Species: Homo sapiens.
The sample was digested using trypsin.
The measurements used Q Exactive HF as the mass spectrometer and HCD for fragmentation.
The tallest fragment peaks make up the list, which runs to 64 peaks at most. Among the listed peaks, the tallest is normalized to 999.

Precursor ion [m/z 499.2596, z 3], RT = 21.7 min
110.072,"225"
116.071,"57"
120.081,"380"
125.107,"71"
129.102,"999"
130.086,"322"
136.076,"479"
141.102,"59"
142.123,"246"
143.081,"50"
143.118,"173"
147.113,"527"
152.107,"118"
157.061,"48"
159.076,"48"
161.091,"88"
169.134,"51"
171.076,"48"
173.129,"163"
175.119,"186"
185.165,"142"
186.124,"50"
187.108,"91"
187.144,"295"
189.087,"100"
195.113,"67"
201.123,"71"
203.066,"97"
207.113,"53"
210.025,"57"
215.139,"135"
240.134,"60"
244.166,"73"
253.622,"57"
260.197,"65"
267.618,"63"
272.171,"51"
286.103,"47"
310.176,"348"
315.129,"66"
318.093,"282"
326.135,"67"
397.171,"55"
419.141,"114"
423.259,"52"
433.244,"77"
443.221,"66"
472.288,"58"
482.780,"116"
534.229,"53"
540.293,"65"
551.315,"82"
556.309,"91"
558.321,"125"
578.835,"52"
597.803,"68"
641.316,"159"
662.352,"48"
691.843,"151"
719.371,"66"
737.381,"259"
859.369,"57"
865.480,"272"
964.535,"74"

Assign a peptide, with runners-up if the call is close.
LTSDDVKE(+57.02)QIYK 0.85 / something else 0.15

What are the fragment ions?
129.102 (y1-18) | 147.113 (y1) | 136.076 (Y immonium) | 310.176 (y2) | 130.086 (y1-17) | 187.144 (a2) | 318.093 (int(SDD)) | 865.480 (y6) | 737.381 (y5) | 641.316 (y10^2+) | 691.843 (y11^2+) | 215.139 (b2) | 482.780 (y7^2+) | 419.141 (int(TSDD)) | 189.087 (int(TS)) | 203.066 (int(SD)) | 556.309 (int(KE(+57.02)QI)) | 161.091 (int(TS-28)) | 551.315 (y4) | 433.244 (y6^2+) | 964.535 (y7) | 597.803 (y9^2+) | 719.371 (y5-18) | 315.129 (int(E(+57.02)Q)) | 443.221 (int(KE(+57.02)Q)) | 540.293 (y8^2+) | 423.259 (y3) | 171.076 (int(TS-18))